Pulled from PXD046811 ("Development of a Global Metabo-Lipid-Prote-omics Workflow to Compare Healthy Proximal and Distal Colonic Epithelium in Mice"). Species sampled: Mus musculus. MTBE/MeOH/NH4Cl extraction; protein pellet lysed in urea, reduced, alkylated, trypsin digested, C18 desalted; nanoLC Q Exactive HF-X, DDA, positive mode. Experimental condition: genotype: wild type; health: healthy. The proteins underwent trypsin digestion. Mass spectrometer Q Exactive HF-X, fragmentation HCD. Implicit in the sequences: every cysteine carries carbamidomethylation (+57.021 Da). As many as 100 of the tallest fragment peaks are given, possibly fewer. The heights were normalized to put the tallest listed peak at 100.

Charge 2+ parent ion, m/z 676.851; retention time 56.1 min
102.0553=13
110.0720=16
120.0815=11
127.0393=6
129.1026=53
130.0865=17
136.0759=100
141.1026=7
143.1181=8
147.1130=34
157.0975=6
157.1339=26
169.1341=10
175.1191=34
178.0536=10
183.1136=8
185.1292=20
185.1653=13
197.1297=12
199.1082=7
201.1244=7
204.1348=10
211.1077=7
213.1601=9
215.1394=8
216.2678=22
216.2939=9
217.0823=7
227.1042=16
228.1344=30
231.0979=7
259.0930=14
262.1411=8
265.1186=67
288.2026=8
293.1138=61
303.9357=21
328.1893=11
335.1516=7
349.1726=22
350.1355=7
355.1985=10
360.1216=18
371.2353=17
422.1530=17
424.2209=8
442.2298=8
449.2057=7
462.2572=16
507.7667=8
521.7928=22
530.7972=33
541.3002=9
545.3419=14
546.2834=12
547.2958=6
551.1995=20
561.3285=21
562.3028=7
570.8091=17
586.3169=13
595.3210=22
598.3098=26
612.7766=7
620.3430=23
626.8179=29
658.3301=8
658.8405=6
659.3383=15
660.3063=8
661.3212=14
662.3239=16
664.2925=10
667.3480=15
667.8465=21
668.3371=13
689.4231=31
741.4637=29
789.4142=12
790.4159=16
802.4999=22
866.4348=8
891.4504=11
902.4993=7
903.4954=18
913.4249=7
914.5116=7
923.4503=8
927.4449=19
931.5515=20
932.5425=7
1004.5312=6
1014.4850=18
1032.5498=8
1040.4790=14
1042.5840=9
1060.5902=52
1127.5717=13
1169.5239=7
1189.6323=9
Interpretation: YEEEIKVLSDK (confidence 0.99)
Modifications: none | Formula: C60H97N13O22 | Bonds covered: 10 of 10 | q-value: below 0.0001 | Species: Mus musculus | Neutral mass: 1351.687 Da | Residues the ladder does not order: none
Fragment ions:
E immonium: 102.0553
y(1)-H2O: 129.1026
y(1)-NH3: 130.0865
Y immonium: 136.0759
y(1): 147.1130
internal LS-H2O: 183.1136
internal VL-CO: 185.1653
internal LS: 201.1244
internal VL: 213.1601
internal EE-CO: 231.0979
internal EE: 259.0930
y(2): 262.1411
a(2): 265.1186
b(2): 293.1138
y(3): 349.1726
b(3): 422.1530
y(4): 462.2572
y(9)-H2O++: 521.7928
y(9)++: 530.7972
b(9)++: 546.2834
b(4): 551.1995
y(5): 561.3285
y(10)-H2O++: 586.3169
y(10)++: 595.3210
b(5): 664.2925
prec-H2O++: 667.8465
prec-NH3++: 668.3371
y(6): 689.4231
y(7): 802.4999
b(7): 891.4504
y(8)-NH3: 914.5116
y(8): 931.5515
b(8): 1004.5312
y(9)-H2O: 1042.5840
y(9): 1060.5902
y(10): 1189.6323
Probable second peptide in the scan: VGYELKDEIER, charge 2, m/z 675.85; its peaks: b(2) 157.0975, y(1) 175.1191, b(4) 449.2057, y(5) 661.3212, y(6) 789.4142, y(7) 902.4993